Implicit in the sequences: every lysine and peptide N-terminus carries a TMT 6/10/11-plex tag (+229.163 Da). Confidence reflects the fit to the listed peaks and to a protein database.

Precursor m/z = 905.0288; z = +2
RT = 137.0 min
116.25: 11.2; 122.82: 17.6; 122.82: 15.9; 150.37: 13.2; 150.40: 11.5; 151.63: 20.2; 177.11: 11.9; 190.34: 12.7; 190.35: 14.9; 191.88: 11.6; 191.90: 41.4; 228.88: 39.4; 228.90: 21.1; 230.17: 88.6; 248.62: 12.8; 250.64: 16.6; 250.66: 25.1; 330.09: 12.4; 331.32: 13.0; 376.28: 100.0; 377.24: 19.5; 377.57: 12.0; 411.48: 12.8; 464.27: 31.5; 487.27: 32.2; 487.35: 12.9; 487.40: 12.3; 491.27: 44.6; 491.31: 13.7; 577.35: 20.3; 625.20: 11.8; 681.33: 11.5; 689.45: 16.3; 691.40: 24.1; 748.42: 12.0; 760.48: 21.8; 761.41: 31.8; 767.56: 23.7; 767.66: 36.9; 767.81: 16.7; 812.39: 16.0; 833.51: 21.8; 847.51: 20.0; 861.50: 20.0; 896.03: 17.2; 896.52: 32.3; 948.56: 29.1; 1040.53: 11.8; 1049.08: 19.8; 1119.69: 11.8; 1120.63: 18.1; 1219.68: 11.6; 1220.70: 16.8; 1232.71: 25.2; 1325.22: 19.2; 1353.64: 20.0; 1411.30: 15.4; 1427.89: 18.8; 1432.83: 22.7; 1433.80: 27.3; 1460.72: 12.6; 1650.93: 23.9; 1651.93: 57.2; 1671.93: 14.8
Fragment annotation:
y1	376.28
y2	491.31
y4	689.45
y5	760.48
y6	847.51
y7	948.56
y10	1232.71
y12	1432.83
b1	377.24
b2	464.27
b3	577.35
b4	691.40
b5	748.42
b6	861.50
b9	1120.63
b10	1219.68
b12	1433.80
a6	833.51
precursor-H2O²⁺	896.03
precursor-NH3²⁺	896.52
whole tag	230.17
What it could be:
1. FSINGITSAVVDK, near certain
Mods: only the fixed ones; Molecular formula: C76[13C]8H139N17[15N]2O24; Precursor mass error: -1.0 ppm; Backbone bonds with an ion: 12 of 12; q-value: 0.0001; Organism: Lacticaseibacillus rhamnosus; Order not shown by the fragments: none

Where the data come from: Taxonomy: Lacticaseibacillus rhamnosus. Recorded for this sample: strain: BS-Pro-8 (KCTC 15876BP); material: bacterial vesicles (extracellular vesicles and cell-derived vesicles, pooled); method: TMT 6-plex, nano-LC C18, Orbitrap Exploris 480; tmt channels: extracellular vesicles and cell-derived vesicles. The digesting enzyme was trypsin. Fragmentation: HCD.